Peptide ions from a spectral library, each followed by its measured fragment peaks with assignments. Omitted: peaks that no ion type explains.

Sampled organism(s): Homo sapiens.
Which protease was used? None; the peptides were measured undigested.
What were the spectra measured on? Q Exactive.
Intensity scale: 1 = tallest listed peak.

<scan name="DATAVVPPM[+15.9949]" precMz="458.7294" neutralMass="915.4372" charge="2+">
<Mz>145.097 155.081 159.076 171.113 173.092 187.071 195.113 197.129 199.108 245.096 254.149 263.106 270.108 272.161 288.118 296.160 341.145 359.155 360.158 440.210 539.283</Mz>
<abundance>0.04 0.02 0.12 0.02 0.05 0.08 0.03 0.04 0.05 0.03 0.01 0.24 0.11 0.05 0.07 0.20 0.21 0.10 1.00 0.55 0.11</abundance>
<ion>"internal AT-CO" "internal AT-H2O" "a2" "internal AV" "internal AT" "b2" "internal PP" "internal VP" "y2-CH4SO" "y2-H2O" "internal TAV-H2O" "y2" "b3-H2O" "internal TAV" "b3" "y3-CH4SO" "b4-H2O" "b4" "y3" "b5-H2O" "b6-H2O"</ion>
</scan>
Match confidence: almost certain

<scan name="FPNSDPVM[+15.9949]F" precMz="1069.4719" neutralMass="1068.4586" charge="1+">
<Mz>120.081 313.123 344.165 509.243 543.217 561.229 757.349 840.386 904.391 922.402 1005.467 1051.466 1052.435</Mz>
<abundance>0.08 0.11 0.09 0.72 0.11 0.61 0.30 0.14 0.23 0.22 1.00 0.20 0.23</abundance>
<ion>"immonium F" "y2" "internal PVM[+15.9949]" "y4" "b5-H2O" "b5" "b7" "b8-CH4SO" "b8" "y8" "parent-CH4SO" "parent-H2O" "parent-NH3"</ion>
</scan>
Match confidence: almost certain

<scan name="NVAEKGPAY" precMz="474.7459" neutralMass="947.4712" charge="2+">
<Mz>136.076 141.102 169.097 182.081 186.123 197.091 214.118 226.118 253.118 268.130 285.156 311.170 329.182 350.171 354.214 386.204 389.182 407.193 466.228 535.287 646.319 664.329 717.358 735.366 767.403 834.434</Mz>
<abundance>0.05 0.12 0.13 0.10 0.75 0.01 0.17 0.06 0.02 0.01 0.03 0.01 0.03 0.09 0.07 0.09 0.01 0.15 0.02 0.27 0.05 0.15 0.03 1.00 0.01 0.01</abundance>
<ion>"immonium Y" "internal PA-CO" "internal PA" "y1" "a2" "b2-NH3" "b2" "internal GPA" "y2" "b3-NH3" "b3" "internal AEK-H2O" "internal AEK" "y3" "internal KGPA" "internal AEKG" "y4-H2O" "y4" "parent-NH3 2+" "y5" "y6-H2O" "y6" "y7-H2O" "y7" "b8" "y8"</ion>
</scan>
Match confidence: almost certain

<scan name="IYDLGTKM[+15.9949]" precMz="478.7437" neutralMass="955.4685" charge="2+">
<Mz>136.076 201.124 229.118 230.150 249.160 269.161 272.160 277.156 279.095 287.171 294.147 387.187 392.181 395.198 434.211 452.218 501.301 565.303 616.327 662.321 663.311 680.328 779.393 843.392</Mz>
<abundance>1.00 0.07 0.04 0.17 0.73 0.07 0.05 0.15 0.06 0.05 0.19 0.09 0.19 0.07 0.05 0.27 0.08 0.37 0.48 0.09 0.06 0.85 0.26 0.47</abundance>
<ion>"immonium Y" "internal DL-CO" "internal DL" "y2-CH4SO" "a2" "internal GTK-H2O" "internal LGT" "b2" "internal YD" "internal GTK" "y2" "internal DLGT" "b3" "y3" "y4-H2O" "y4" "y5-CH4SO" "y5" "y6-CH4SO" "y6-H2O" "y6-NH3" "y6" "y7-CH4SO" "y7"</ion>
</scan>
Match confidence: almost certain